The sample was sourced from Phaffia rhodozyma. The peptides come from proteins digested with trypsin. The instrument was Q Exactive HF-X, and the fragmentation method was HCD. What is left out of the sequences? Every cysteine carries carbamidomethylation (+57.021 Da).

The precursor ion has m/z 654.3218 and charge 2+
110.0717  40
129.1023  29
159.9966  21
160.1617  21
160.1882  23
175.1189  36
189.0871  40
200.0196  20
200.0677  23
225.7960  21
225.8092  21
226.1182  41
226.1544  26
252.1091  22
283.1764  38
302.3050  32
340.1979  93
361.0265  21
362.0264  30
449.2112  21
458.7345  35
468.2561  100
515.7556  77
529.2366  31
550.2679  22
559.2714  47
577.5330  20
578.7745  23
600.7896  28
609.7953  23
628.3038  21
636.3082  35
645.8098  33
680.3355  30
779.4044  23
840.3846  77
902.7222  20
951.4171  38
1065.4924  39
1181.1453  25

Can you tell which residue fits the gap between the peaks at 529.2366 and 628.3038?
gap=99.0672; residue=valine (V); residue mass=99.0684

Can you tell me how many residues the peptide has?
11 amino acid residues.

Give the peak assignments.
ion	m/z
immonium H	110.0717
internal ST	189.0871
internal PQ	226.1182
internal HN	252.1091
b(2)	340.1979
internal PDVH	449.2112
b(7)^2	458.7345
b(3)	468.2561
b(8)^2	515.7556
y(5)	529.2366
b(9)-H2O^2	550.2679
b(9)^2	559.2714
b(10)-H2O^2	600.7896
b(10)^2	609.7953
y(6)	628.3038
p-NH3^2	645.8098
b(5)	680.3355
b(6)	779.4044
y(8)	840.3846
y(9)-NH3	951.4171
y(10)	1065.4924

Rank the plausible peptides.
  K(+114.04)PQPDVHNSTA 99%